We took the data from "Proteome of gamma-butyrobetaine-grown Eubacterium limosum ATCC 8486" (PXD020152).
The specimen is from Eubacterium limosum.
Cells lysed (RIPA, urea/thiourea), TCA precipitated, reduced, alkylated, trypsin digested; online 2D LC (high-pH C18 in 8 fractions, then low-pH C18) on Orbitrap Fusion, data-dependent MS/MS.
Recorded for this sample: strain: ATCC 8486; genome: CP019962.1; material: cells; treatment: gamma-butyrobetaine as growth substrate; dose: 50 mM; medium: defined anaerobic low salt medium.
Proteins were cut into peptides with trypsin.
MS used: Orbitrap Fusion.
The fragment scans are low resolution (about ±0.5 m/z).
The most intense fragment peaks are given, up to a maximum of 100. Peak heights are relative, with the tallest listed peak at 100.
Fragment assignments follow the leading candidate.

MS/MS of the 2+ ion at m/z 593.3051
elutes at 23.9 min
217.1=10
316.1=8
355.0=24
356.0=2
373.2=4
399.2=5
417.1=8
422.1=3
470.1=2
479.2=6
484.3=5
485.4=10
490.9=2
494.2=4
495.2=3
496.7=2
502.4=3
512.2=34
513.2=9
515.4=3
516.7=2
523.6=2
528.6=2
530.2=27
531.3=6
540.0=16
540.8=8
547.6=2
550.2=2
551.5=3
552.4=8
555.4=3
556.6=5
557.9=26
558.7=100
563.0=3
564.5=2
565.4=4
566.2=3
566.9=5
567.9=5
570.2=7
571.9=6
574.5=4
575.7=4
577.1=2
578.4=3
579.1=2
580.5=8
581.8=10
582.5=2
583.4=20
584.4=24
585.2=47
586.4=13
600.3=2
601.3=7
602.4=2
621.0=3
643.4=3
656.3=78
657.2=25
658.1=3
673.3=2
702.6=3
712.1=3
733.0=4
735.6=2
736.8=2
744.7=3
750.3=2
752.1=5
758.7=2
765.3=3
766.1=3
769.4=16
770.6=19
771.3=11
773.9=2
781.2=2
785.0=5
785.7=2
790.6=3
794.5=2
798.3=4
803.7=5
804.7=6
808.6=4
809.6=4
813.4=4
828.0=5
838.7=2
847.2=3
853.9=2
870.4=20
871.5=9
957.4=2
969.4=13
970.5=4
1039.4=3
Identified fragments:
| m/z | ion |
|---|---|
| 217.1 | b2 |
| 316.1 | b3 |
| 373.2 | y3 |
| 399.2 | b4-H2O |
| 417.1 | b4 |
| 470.1 | y4-H2O |
| 485.4 | y9²⁺ |
| 512.2 | b5-H2O |
| 513.2 | b5-H2O 13C |
| 530.2 | b5 |
| 531.3 | b5 13C |
| 584.4 | prec-H2O²⁺ |
| 585.2 | y5 |
| 586.4 | y5 13C |
| 601.3 | b6 |
| 602.4 | b6 13C |
| 656.3 | y6 |
| 657.2 | y6 13C |
| 769.4 | y7 |
| 813.4 | b8 |
| 870.4 | y8 |
| 871.5 | y8 13C |
| 969.4 | y9 |
| 970.5 | y9 13C |
| 1039.4 | b10 |
Top candidate: SEVTIAPDPEK, probability 50%; or SEVTLAPDPEK, probability 50%
Leucine and isoleucine cannot be told apart here.
Neutral mass: 1184.596 Da